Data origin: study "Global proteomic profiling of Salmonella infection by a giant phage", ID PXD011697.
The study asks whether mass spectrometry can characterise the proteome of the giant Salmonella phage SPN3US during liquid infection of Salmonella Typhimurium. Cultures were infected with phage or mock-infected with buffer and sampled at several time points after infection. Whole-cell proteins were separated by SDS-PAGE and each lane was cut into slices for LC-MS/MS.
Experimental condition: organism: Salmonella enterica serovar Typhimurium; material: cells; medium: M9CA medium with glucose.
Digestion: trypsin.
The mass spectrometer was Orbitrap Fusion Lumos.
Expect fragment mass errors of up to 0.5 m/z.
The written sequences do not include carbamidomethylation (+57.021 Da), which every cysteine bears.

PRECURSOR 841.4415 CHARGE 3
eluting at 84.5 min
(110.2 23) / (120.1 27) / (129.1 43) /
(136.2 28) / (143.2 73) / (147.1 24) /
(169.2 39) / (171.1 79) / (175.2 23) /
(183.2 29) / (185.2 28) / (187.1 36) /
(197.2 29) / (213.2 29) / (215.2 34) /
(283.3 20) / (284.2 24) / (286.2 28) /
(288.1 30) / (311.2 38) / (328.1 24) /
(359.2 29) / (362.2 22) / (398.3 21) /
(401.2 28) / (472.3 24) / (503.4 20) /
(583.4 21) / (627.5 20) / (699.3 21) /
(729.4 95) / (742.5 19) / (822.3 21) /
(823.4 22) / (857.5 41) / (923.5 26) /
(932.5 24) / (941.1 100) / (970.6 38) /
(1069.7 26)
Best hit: AVLGDDAPVNSWDLVLKPENLEK
How sure: probable
Calculated mass: 2521.3064 Da | Mass error: -1.5 ppm | Share of listed intensity explained: 48% | Bond coverage: 11 of 22
Ions assigned:
147.1,y1
503.4,y4
729.4,y6
857.5,y7
970.6,y8
1069.7,y9
742.5,y12^2
941.1,y16^2
171.1,b2
284.2,b3
286.2,b6^2
129.1,y1-18
143.2,a2
932.5,y16-17^2 or y16-18^2